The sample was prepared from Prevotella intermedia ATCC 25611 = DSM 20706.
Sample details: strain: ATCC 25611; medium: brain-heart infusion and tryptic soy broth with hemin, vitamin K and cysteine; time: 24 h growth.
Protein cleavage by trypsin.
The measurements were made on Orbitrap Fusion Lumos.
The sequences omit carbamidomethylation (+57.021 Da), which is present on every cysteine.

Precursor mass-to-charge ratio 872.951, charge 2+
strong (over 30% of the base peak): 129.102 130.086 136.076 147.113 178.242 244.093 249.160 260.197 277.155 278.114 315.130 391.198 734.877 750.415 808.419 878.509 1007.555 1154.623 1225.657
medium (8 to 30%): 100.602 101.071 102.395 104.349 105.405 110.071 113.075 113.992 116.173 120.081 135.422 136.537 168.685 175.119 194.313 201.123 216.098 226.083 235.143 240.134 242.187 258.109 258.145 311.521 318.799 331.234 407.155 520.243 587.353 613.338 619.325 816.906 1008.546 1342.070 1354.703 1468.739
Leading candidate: LYNEAFEKYQQAIK
ID confidence: 99%
PTMs: none | Chemical formula: C81H121N19O24 | Observed mass: 1743.887 Da
Fragment assignments:
| m/z | ion |
|---|---|
| 147.113 | y1 +K |
| 260.197 | y2 +I |
| 331.234 | y3 +A |
| 587.353 | y5 +QQ |
| 750.415 | y6 +Y |
| 878.509 | y7 +K |
| 1007.555 | y8 +E |
| 1154.623 | y9 +F |
| 1225.657 | y10 +A |
| 613.338 | y10^2 |
| 1354.703 | y11 +E |
| 1468.739 | y12 +N |
| 734.877 | y12^2 |
| 277.155 | b2 +LY |
| 391.198 | b3 +N |
| 520.243 | b4 +E |
| 129.102 | y1-H2O |
| 130.086 | y1-NH3 |
| 242.187 | y2-H2O |
| 249.160 | a2 |
| 216.098 | NE-CO internal |
| 226.083 | NE-H2O internal |
| 240.134 | EK-H2O internal |
| 244.093 | NE internal |
| 258.145 | EK internal |
| 278.114 | YN internal |
| 315.130 | NEA internal |
| 407.155 | YNE internal |
| 101.071 | imm(Q) |
| 120.081 | imm(F) |
| 136.076 | imm(Y) |